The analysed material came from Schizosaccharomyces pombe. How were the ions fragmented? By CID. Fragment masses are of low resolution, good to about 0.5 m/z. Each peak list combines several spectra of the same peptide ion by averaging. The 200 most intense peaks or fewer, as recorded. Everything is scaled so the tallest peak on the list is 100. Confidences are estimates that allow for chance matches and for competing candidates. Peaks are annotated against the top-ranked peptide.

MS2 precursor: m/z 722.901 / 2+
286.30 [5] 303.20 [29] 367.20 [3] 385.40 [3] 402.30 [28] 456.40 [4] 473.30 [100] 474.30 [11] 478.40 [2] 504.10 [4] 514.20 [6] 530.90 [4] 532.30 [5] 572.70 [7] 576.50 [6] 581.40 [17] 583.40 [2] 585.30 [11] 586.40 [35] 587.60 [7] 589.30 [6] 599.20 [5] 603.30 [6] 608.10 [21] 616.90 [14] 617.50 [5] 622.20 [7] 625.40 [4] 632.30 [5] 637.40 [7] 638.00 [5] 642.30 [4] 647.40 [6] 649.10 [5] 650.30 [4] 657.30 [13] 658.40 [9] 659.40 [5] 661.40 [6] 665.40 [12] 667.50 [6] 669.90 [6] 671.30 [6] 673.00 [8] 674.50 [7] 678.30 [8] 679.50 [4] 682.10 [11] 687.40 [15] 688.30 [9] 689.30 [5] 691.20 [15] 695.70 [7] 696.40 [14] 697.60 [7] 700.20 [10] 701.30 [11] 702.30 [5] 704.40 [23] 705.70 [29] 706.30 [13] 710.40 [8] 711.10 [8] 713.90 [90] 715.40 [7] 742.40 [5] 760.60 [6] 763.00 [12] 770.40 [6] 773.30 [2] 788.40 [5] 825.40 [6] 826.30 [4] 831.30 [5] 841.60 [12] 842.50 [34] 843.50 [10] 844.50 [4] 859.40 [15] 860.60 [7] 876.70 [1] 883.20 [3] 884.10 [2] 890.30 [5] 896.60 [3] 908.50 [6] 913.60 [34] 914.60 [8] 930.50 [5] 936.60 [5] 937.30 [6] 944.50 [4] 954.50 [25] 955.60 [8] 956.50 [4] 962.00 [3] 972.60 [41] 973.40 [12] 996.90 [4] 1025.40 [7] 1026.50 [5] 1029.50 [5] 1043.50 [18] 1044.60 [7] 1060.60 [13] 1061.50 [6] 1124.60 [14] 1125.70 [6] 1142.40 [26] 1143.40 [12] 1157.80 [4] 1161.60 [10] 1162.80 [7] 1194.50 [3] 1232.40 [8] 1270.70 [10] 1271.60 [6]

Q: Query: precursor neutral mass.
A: Subtract 1.00728 from the m/z and multiply the result by 2: 1443.787 Da.

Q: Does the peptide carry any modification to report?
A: Yes, record oxidation on M5.

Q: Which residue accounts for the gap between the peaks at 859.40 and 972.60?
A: gap=113.20; residue=leucine or isoleucine (L/I); residue mass=113.08

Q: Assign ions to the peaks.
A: 473.30 y4; 713.90 precursor-18^2+; 972.60 b10; 586.40 y5; 913.60 y9; 842.50 y8; 303.20 y2; 402.30 y3; 954.50 b10-18; 1043.50 b11 or y10-17; 581.40 y11^2+; 859.40 b9; 1124.60 b12-18; 616.90 y12^2+; 696.40 y7-18; 1060.60 y10; 657.30 y6; 973.40 b10 isotope; 474.30 y4 isotope; 585.30 b6-18; 1161.60 y11; 1270.70 b13; 843.50 y8 isotope; 914.60 y9 isotope; 955.60 b10-18 isotope; 697.60 y7-18 isotope; 860.60 b9 isotope; 587.60 y5 isotope; 770.40 b8-18; 1271.60 b13 isotope; 603.30 b6; 514.20 b5-18; 1061.50 y10 isotope; 788.40 b8; 532.30 b5; 944.50 a10; 367.20 b4-18

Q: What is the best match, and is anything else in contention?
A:
- VLATM(+15.99)AQGAIAVQR (confidence 99%)